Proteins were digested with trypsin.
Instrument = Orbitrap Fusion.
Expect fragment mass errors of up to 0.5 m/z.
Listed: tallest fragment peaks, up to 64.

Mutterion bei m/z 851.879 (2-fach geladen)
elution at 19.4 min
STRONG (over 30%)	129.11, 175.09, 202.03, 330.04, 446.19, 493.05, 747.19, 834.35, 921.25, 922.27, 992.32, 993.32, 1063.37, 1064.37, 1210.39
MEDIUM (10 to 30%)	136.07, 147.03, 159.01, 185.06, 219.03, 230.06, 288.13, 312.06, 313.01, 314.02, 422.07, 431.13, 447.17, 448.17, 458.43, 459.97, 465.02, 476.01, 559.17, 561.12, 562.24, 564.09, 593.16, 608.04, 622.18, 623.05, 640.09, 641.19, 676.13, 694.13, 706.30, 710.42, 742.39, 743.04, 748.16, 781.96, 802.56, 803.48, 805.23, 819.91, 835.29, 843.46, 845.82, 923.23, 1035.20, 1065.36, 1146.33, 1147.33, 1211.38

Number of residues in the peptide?
Length: 15 residues.

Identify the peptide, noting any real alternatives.
SNQYM[Oxidation]AASSWDGTLR
Confidence: 99%
Also possible: n/a

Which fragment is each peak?
921.25 (y8), 446.19 (y4), 1063.37 (y10), 922.27 (y8 isotope), 992.32 (y9), 834.35 (y7), 330.04 (b3), 493.05 (b4), 202.03 (b2), 747.19 (y6), 1210.39 (y11), 175.09 (y1), 313.01 (b3-NH3), 835.29 (y7 isotope), 1211.38 (y11 isotope), 561.12 (y5), 136.07 (imm(Y)), 447.17 (y4 isotope), 312.06 (b3-H2O), 694.13 (b6-NH3), 640.09 (b5), 623.05 (b5-NH3), 465.02 (a4), 622.18 (b5-H2O), 476.01 (b4-NH3), 159.01 (imm(W)), 288.13 (y2)

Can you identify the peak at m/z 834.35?
m/z 834.35 = y7; the last 7 residues (SWDGTLR), charge 1+.

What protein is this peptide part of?
Mitotic checkpoint control protein (Bub3, O76523, Drosophila melanogaster), residues 25 to 39.